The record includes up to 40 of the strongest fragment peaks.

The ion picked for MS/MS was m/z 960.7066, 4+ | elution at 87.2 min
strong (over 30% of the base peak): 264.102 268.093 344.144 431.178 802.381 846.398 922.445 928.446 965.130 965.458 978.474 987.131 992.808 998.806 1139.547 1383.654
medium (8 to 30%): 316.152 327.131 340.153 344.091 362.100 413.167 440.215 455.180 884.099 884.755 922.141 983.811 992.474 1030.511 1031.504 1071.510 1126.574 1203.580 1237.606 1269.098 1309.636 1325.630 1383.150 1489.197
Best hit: SIDDLEEKVAHAKEEN[Deamidated]LSMHQMLDQTLLELNNM - 55%; or SIDDLEEKVAHAKEENLSMHQ[Deamidated]MLDQTLLELNNM - 5%
Precursor neutral mass: 3838.797 Da
Annotation under the best match:
264.102: y2
316.152: b3
413.167: b4-18
431.178: b4
846.398: b22^3+
884.099: b23^3+
922.445: b24^3+
965.130: b25^3+
965.458: b25^3+ isotope
998.806: b26^3+
1139.547: b20^2+
1203.580: b21^2+
1237.606: b11
1269.098: b22^2+
1325.630: b23^2+
1383.150: b24^2+
1383.654: b24^2+ isotope
1489.197: b26-17^2+

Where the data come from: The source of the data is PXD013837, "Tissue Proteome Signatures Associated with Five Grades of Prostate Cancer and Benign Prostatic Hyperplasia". Species sampled: Homo sapiens. Label-free proteomics profiled prostate tissues from prostate cancer patients across five Gleason-based grades relative to benign prostatic hyperplasia to find proteins that separate low and high grade disease. This deposit contains only the five benign prostatic hyperplasia tissues. Recorded for this sample: material: prostate tissue; clinical group: benign prostatic hyperplasia. Cleaved with trypsin. Run on Q Exactive, fragmented with HCD.